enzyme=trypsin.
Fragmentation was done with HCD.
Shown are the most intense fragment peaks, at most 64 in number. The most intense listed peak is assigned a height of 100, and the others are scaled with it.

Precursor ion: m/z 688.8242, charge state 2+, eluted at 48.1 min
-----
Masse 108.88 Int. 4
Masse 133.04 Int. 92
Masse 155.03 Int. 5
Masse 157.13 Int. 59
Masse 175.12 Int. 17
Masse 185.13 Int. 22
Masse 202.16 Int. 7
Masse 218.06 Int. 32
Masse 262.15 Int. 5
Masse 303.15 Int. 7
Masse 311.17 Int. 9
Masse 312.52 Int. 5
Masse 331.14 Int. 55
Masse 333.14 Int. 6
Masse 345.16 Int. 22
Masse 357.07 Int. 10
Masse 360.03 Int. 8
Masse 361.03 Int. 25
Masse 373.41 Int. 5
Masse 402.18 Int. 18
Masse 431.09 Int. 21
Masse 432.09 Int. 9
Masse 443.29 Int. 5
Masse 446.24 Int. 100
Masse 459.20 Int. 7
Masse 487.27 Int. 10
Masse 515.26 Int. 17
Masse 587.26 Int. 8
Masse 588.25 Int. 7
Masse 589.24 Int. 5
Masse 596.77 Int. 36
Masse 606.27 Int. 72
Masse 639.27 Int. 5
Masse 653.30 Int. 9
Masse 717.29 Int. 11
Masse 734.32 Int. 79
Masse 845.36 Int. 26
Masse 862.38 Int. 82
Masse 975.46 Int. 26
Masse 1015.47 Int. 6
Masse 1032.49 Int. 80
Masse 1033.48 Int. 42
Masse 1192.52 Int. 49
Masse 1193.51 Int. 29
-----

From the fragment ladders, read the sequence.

The 2+ precursor ion, m/z 688.8242, has neutral mass 1375.634 Da.

From the C-terminus, the y series, with water plus one proton (19.018) as its origin:
y1 175.12: +156.10 = R
y2 262.15: +87.03 = S
y4 446.24: +184.09 = a gap that fits P + S (order open)
y5 606.27: +160.03 = C(+57.02)
y6 734.32: +128.05 = Q
y7 862.38: +128.06 = Q
y9 1032.49: +170.11 = a gap that fits A + V, or G + L/I (order open)
y10 1192.52: +160.03 = C(+57.02)
Interval from the last y ion to the full peptide (MH+): 184.12 = a gap that fits A + L/I (order open)

b fragments, read from the N-terminus, starting with one proton (1.007):
b2 185.13: +184.12 = a gap that fits A + L/I (order open)
b3 345.16: +160.03 = C(+57.02)
b4 402.18: +57.02 = G
b5 515.26: +113.08 = L/I

Combined: [184.12]C[Carbamidomethyl]GLQQC[Carbamidomethyl][184.09]SR. These steps give only the mass of each gap. L is written for L/I.

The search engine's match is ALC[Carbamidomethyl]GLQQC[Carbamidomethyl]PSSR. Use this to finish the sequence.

184.12: AL, 184.121 by calculation
184.09: PS, 184.085 by calculation
The whole peptide comes to 1375.634 Da, against 1375.634 measured.

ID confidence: 99%
Labelled peaks:
* 133.04 = imm C(cam)
* 157.13 = a2
* 175.12 = y1
* 185.13 = b2
* 218.06 = internal C[Carbamidomethyl]G
* 262.15 = y2
* 331.14 = internal LC[Carbamidomethyl]G
* 345.16 = b3
* 402.18 = b4
* 446.24 = y4
* 459.20 = internal C[Carbamidomethyl]GLQ
* 487.27 = a5
* 515.26 = b5
* 588.25 = y5-H2O
* 589.24 = y5-NH3
* 596.77 = y10 2+
* 606.27 = y5
* 653.30 = y11 2+
* 717.29 = y6-NH3
* 734.32 = y6
* 845.36 = y7-NH3
* 862.38 = y7
* 1015.47 = y9-NH3
* 1032.49 = y9
* 1192.52 = y10